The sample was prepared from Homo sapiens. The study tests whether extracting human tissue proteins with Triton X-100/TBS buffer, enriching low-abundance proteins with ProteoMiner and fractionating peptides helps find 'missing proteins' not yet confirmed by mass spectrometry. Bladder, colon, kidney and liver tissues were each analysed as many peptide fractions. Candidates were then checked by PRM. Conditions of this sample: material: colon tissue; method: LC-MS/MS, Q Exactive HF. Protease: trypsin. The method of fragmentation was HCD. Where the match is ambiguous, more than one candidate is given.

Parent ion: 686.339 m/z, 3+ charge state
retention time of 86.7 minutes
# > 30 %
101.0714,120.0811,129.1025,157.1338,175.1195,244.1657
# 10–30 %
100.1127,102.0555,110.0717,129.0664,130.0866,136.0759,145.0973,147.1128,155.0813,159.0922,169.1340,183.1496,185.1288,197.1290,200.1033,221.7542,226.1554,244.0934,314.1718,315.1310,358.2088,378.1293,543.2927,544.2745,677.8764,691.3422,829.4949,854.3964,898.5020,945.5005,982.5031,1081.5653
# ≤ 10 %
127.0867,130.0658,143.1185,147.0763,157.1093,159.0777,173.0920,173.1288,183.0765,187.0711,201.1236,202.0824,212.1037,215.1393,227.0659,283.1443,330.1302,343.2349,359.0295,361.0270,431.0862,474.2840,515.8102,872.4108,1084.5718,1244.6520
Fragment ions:
- y1, 147.11
- y2, 244.17
- y3, 358.21
- y5, 544.27
- y6, 691.34
- y7, 854.40
- y8, 982.50
- y9, 1081.57
- y15²⁺, 872.41
- b2, 185.13
- y1-H2O, 129.10
- y1-NH3, 130.09
- y2-H2O, 226.16
- a2, 157.13
- internal-DVV, 314.17
- internal-AQD, 315.13
- internal-DDV, 330.13
- internal-FDD, 378.13
- immonium Q, 101.07
- immonium E, 102.06
- immonium F, 120.08
- immonium Y, 136.08
Shortlist:
- IAQDAFDDVVKYFGENPK at M+1 [85%]
Molecular formula: C94H138N22O30
Monoisotopic mass: 2054.9949 Da
Intensity explained: 55%
Bond coverage: 10 of 17
Protein's organism: Homo sapiens
Precursor neutral mass: 2055.995 Da (M+1 peak)
Stretches of unproven order: I1-A2, D4-V9, G14-E15